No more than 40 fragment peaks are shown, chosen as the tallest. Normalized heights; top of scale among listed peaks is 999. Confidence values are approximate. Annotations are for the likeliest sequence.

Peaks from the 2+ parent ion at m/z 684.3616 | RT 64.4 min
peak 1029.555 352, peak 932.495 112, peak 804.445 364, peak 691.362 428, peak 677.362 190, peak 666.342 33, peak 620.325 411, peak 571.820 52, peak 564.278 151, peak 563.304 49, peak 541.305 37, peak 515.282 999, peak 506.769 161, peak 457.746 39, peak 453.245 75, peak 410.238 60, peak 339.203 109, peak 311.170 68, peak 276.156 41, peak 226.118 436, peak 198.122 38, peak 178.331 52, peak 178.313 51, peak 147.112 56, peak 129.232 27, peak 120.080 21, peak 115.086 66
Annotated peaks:
y1+ +K	147.112
y2+ +E	276.156
y5+ +SSI	563.304
y6+ +G	620.325
y7+ +A	691.362
y8+ +L	804.445
y10+ +PQ	1029.555
y10++	515.282
y11++ +L	571.820
b5+	564.278
b6+ +L	677.362
y9-H2O++	457.746
y10-NH3++	506.769
a3+	311.170
int(PQ-CO)	198.122
int(PQ)	226.118
int(LPQ)	339.203
int(PQLA)	410.238
int(NLPQ)	453.245
Suggested sequence: [Gln->pyro-Glu]-QNLPQLAGSSIEK (prob. 99%)
Theoretical neutral mass: 1366.7092 Da | Error: -0.4 ppm | Bond coverage: 8 of 12 | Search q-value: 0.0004

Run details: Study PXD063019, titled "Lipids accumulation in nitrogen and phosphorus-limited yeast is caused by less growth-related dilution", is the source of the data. The study's record names Yarrowia lipolytica and Rhodotorula toruloides. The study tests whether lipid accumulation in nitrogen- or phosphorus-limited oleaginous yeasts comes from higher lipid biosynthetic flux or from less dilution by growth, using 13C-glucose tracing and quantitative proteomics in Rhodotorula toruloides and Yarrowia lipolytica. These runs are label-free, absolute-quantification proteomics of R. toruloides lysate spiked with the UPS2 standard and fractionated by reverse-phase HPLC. Sample conditions: strain: IFO0880; material: cells; method: label-free data-dependent acquisition, Orbitrap Fusion Lumos. Proteolysis was carried out with trypsin. MS2 fragmentation method: HCD.